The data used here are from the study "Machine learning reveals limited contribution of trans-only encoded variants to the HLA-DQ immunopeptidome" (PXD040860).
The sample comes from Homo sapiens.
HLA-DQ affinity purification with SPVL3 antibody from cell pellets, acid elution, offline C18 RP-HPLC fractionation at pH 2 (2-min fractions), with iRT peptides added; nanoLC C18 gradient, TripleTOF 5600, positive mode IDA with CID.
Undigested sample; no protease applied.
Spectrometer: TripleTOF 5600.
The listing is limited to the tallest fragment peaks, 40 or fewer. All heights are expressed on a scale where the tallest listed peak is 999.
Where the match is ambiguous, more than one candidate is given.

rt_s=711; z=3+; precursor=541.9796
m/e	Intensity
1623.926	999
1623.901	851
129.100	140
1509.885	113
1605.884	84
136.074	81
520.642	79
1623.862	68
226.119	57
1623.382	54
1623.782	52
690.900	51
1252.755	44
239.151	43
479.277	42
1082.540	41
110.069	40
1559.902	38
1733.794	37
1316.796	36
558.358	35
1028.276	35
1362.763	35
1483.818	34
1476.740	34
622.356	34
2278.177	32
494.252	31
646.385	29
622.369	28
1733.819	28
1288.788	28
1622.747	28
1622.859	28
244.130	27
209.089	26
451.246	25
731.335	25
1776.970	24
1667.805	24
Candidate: DKQKLEFLKKSM[Oxidation]L (0.90)
Modifications: oxidation on M12
Chemical formula: C73H126N18O21S
Bonds covered: 4 of 12
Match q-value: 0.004
Source protein: Transmembrane 9 superfamily member 2 (TM9SF2, Q99805)
Position in protein: 135-147
Precursor neutral mass: 1622.917 Da
Order not fixed by the main ion series: D1-K2, K4-L8, K10-L13
What each peak is: 226.12 = b2-H2O; 244.13 = b2; 494.25 = y4; 520.64 = precursor-CH4SO 3+; 558.36 = y5-CH4SO; 622.36 = y5; 690.90 = y11 2+; 1252.76 = y10; 1316.80 = y11-CH4SO; 1362.76 = y11-H2O; 1623.93 = precursor